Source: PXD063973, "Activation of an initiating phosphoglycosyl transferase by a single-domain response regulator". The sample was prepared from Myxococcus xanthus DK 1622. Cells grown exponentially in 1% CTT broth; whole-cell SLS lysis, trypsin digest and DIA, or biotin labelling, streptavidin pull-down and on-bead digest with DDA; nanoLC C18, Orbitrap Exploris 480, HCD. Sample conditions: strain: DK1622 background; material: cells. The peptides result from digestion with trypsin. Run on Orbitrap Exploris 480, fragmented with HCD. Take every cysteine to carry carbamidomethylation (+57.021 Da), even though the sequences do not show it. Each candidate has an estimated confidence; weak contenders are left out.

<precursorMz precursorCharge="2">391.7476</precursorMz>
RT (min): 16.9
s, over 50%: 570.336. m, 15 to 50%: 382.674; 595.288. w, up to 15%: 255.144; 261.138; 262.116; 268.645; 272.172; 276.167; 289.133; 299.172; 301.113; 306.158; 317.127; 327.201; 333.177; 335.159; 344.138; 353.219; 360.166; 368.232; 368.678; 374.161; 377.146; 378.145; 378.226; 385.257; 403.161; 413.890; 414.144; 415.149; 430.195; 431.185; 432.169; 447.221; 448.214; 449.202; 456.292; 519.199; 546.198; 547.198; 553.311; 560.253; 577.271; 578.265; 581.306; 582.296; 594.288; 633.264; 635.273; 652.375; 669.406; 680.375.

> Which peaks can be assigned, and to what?
y2 +PR (272.172); y3 +L (385.257); y4 +A (456.292); y5 +N (570.336); y6 +V (669.406); b3 +LVN (327.201); y2-NH3 (255.144); y3-NH3 (368.232); y5-NH3 (553.311); y6-NH3 (652.375); NAL internal (299.172)

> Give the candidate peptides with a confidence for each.
LVNALPR (high, 99%)

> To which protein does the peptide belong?
Restriction/modification enzyme (MXAN_1808, Q1DBB9), residues 1632 to 1638.